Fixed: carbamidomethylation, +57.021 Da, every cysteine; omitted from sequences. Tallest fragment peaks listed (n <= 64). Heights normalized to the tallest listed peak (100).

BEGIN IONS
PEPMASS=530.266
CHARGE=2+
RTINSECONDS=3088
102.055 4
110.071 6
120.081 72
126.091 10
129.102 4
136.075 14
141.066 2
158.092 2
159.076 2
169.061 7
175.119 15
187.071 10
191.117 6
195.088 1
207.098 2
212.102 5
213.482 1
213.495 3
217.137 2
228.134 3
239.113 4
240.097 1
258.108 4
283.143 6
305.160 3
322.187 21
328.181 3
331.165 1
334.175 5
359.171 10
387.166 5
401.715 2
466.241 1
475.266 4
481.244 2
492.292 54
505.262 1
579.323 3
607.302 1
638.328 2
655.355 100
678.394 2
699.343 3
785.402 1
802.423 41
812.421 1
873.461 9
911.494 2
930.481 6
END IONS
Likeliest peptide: EGAFYK[Acetyl]FR
Probability: 0.99
Chemical formula: C51H70N12O13
Calculated monoisotopic mass: 1058.5185 Da
Matched intensity: 85%
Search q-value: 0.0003
Source protein: Titin (Ttn, A2ASS6)
Residues: 18276-18283
Measured neutral mass: 1058.517 Da
Order taken from the database: none
Identified fragments:
| m/z | ion |
|---|---|
| 175.12 | y1 |
| 322.19 | y2 |
| 492.29 | y3 |
| 655.36 | y4 |
| 328.18 | y4^2 |
| 802.42 | y5 |
| 401.72 | y5^2 |
| 873.46 | y6 |
| 930.48 | y7 |
| 187.07 | b2 |
| 258.11 | b3 |
| 158.09 | y1-NH3 |
| 305.16 | y2-NH3 |
| 475.27 | y3-NH3 |
| 638.33 | y4-NH3 |
| 785.40 | y5-NH3 |
| 169.06 | b2-H2O |
| 240.10 | b3-H2O |
| 387.17 | b4-H2O |
| 102.06 | a1 |
| 159.08 | a2 |
| 334.18 | int. YK[Acetyl] |
| 481.24 | int. FYK[Acetyl] |
| 120.08 | imm F |
| 126.09 | imm K(ac)-NH3 |
| 136.08 | imm Y |

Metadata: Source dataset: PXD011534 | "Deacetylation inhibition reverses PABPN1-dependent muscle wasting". Species of origin: Mus musculus. Recorded for this sample: genotype: PABPN1 knockdown (shRNA); extract: acetyl-lysine peptide enrichment. The peptides result from digestion with trypsin. Instrument for these spectra: Q Exactive.